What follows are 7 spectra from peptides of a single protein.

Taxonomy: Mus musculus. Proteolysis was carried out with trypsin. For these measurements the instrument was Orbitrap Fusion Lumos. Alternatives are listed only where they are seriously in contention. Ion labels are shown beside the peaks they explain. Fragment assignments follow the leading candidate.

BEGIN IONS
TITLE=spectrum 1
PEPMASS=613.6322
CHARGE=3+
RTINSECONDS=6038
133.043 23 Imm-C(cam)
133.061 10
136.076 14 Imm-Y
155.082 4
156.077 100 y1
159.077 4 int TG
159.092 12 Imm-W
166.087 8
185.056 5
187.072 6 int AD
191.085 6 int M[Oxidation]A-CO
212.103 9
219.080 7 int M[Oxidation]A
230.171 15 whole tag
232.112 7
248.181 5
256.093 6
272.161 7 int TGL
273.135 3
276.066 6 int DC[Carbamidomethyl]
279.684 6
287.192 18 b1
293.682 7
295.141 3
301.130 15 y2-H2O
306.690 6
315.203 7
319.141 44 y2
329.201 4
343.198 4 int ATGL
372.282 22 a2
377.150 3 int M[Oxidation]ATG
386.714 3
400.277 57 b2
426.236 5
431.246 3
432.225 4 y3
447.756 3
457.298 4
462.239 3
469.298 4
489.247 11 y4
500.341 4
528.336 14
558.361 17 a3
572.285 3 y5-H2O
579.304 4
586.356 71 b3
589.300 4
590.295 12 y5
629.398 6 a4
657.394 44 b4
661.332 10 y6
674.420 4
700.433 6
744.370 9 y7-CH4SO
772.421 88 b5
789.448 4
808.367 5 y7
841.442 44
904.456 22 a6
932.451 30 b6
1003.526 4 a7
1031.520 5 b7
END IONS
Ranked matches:
1. [TMT6plex]-GLWADC[Carbamidomethyl]VM[Oxidation]ATGLYH, 99%

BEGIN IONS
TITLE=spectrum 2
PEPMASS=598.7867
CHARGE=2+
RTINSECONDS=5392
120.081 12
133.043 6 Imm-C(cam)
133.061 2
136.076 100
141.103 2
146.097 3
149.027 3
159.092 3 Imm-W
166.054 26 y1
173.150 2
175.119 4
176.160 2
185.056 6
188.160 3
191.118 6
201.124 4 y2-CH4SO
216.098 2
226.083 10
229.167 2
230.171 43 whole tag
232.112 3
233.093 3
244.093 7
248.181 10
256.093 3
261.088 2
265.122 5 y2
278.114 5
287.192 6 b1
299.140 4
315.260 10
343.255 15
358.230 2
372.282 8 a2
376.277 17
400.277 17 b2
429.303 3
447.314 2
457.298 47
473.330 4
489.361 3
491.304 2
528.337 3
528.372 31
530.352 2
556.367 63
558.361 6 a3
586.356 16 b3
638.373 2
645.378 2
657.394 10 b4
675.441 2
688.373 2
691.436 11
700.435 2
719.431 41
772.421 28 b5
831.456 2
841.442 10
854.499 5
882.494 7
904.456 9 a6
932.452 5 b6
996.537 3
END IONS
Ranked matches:
1. [TMT6plex]-GLWADC[Carbamidomethyl]VM[Oxidation], 99%

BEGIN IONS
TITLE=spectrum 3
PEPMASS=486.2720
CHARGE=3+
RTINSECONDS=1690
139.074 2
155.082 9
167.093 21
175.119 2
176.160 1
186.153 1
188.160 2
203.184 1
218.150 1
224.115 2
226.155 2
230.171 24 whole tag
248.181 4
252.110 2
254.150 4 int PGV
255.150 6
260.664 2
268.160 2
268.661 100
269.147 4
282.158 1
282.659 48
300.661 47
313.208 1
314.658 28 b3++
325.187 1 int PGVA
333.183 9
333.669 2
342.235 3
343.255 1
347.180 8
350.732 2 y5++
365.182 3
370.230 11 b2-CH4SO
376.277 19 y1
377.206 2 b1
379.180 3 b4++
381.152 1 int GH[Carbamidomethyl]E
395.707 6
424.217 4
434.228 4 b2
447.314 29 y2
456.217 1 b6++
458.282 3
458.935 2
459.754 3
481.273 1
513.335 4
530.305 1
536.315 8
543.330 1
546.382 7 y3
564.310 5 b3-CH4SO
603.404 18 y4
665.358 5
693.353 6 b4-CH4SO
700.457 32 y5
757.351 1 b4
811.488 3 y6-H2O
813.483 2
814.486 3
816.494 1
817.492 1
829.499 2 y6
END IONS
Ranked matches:
1. [TMT6plex]-M[Oxidation]GH[Carbamidomethyl]EPGVAK[TMT6plex], 90%

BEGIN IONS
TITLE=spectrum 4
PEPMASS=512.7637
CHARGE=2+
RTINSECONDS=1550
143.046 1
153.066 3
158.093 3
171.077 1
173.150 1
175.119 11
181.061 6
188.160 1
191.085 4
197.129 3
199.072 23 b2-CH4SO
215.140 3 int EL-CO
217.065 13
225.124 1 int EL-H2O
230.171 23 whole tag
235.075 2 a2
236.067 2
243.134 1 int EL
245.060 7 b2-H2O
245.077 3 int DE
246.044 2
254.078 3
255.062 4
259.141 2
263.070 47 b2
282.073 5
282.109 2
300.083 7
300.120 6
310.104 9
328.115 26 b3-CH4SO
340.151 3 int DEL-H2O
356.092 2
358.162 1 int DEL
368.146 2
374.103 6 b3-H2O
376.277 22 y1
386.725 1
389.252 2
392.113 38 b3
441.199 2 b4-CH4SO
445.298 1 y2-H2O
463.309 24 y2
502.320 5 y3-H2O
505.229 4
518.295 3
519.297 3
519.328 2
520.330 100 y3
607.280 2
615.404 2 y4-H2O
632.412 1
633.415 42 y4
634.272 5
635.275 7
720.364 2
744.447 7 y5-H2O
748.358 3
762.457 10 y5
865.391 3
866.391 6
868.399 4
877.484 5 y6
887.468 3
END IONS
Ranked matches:
1. M[Oxidation]DELGSK[TMT6plex], 99%

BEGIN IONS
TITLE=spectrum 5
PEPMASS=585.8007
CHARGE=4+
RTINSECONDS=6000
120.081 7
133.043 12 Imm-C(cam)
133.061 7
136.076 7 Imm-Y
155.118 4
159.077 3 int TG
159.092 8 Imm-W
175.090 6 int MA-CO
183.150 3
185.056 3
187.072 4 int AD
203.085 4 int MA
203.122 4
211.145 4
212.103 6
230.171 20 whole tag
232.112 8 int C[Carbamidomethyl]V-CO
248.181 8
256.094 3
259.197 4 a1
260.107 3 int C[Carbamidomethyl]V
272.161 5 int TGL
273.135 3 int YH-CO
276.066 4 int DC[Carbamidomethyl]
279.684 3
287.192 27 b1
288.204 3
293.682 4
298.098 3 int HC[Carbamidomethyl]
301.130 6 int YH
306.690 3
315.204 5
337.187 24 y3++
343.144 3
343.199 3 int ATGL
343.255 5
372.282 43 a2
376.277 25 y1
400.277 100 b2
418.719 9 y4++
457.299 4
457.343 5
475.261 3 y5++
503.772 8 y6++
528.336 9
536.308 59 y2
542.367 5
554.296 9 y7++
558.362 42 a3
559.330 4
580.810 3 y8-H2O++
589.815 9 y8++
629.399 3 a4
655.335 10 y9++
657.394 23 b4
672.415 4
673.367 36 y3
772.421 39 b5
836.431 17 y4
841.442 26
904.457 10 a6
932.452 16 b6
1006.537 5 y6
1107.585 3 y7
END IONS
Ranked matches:
1. [TMT6plex]-GLWADC[Carbamidomethyl]VMATGLYHC[Carbamidomethyl]K[TMT6plex], 99%

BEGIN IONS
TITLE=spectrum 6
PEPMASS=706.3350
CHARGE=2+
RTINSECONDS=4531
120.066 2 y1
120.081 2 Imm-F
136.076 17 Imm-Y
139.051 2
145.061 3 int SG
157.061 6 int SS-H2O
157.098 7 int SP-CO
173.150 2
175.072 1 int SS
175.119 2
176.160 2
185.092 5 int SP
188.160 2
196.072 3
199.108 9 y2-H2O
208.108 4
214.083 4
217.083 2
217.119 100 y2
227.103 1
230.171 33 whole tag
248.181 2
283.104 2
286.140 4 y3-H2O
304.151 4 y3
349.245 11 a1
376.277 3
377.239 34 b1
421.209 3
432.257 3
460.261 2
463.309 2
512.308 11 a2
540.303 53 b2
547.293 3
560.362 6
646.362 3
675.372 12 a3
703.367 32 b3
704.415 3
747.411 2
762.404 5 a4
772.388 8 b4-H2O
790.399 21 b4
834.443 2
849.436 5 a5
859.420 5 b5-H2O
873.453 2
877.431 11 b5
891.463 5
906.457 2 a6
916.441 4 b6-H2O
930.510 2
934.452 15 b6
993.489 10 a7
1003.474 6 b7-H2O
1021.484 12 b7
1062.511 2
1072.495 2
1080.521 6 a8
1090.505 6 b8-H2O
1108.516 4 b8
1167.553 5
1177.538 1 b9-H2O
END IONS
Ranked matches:
1. [TMT6plex]-FYYSSGSSSPT, 99%

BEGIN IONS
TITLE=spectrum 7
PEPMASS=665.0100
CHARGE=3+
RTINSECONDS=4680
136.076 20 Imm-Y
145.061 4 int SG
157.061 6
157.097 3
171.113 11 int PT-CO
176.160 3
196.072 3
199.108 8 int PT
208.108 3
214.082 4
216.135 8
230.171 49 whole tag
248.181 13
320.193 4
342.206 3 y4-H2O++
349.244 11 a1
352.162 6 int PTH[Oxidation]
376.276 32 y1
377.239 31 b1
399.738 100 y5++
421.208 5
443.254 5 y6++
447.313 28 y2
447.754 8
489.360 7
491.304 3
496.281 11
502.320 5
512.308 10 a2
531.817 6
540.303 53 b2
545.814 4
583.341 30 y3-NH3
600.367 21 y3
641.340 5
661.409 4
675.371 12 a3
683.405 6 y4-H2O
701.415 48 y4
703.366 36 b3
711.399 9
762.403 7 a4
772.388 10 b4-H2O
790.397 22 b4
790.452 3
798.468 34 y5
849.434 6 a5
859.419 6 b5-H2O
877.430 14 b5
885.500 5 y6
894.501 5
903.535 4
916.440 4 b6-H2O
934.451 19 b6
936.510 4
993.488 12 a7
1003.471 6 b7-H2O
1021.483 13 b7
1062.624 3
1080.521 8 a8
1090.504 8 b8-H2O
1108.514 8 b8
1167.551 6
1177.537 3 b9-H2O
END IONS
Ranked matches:
1. [TMT6plex]-FYYSSGSSSPTH[Oxidation]AK[TMT6plex], 90%

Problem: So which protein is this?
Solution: Claudin-11 (Cldn11, Q60771).

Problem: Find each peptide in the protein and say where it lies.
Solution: MDELGSK (44-50), GLWADCVM (51-58), GLWADCVMATGLYH (51-64), GLWADCVMATGLYHCK (51-66), MGHEPGVAK (108-116), FYYSSGSSSPT (190-200), FYYSSGSSSPTHAK (190-203).

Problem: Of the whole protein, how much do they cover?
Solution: Of 207 residues, they cover 46 (22%).